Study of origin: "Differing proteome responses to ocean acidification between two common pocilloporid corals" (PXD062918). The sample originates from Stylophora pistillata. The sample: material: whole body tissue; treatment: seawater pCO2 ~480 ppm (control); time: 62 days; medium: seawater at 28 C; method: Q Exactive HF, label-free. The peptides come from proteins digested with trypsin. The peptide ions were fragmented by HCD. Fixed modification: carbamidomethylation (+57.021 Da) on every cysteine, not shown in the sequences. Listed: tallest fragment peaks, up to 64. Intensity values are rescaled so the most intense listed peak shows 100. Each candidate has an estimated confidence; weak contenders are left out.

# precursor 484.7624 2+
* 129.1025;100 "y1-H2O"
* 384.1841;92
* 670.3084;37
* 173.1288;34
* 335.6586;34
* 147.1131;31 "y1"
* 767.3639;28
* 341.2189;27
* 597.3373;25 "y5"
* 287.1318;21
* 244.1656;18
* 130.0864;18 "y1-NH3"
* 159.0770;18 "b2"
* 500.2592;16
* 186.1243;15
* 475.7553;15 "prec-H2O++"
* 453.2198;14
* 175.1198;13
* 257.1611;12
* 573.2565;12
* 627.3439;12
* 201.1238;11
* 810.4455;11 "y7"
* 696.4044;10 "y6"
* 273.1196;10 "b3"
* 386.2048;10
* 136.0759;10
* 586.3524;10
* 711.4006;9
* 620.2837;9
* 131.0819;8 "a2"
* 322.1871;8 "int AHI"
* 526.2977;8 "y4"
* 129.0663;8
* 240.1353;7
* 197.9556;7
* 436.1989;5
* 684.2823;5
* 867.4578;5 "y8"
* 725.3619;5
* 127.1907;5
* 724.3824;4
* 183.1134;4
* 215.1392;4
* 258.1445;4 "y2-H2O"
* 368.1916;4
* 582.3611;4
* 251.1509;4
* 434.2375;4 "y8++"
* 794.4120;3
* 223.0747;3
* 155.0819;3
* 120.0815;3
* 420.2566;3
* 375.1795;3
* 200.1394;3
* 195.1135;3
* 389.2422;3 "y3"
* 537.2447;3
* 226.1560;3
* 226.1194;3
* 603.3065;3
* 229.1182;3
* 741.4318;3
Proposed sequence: TGNVAHIEK (confidence 0.99)
Modified residues: none; Formula: C41H69N13O14; Error: +1.6 ppm; Intensity explained: 33%; Bond coverage: 7 of 8; Source protein: Ankyrin repeat and sterile alpha motif domain-containing protein 1B (ANKS1B, A0A2B4SUG9); Measured neutral mass: 967.510 Da; Order not shown by the fragments: I7-E8